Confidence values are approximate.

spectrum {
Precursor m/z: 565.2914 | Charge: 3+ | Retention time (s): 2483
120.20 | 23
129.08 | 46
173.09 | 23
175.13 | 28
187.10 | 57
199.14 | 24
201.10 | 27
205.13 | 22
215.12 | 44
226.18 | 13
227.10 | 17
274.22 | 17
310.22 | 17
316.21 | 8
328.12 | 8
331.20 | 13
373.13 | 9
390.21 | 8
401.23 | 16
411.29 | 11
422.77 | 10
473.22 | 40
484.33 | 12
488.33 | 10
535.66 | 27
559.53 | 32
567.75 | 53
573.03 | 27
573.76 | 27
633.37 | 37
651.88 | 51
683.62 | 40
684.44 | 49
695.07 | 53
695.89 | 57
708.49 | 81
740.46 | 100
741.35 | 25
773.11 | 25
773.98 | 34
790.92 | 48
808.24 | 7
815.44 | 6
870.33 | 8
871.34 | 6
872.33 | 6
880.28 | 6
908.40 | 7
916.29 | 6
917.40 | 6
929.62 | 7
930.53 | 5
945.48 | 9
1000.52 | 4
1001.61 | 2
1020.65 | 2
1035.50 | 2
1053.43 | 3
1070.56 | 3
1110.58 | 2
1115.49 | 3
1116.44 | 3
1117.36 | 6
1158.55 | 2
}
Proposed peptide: LTLTMPETM(+15.99)SIERR, near certain
PTMs: oxidation on M9
Molecular formula: C70H124N20O24S2
Monoisotopic mass: 1692.8539 Da
Backbone bonds with an ion: 8 of 13
Order taken from the database: P6-E7, T8-E12
Explained peaks: 740.46 (y12++), 187.10 (a2+), 567.75 (y9++), 790.92 (y13++), 215.12 (b2+), 683.62 (y11++), 633.37 (y10++), 559.53 (p-H2O+++), 175.13 (y1+), 310.22 (b3-H2O+), 401.23 (a4+), 331.20 (y2+), 411.29 (b4-H2O+), 422.77 (y10+++), 328.12 (b3+), 908.40 (y7+)

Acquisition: Enzyme: trypsin. Precursors were fragmented using HCD; instrument: Orbitrap Fusion. Low-resolution MS/MS; allow 0.5 m/z on fragment masses.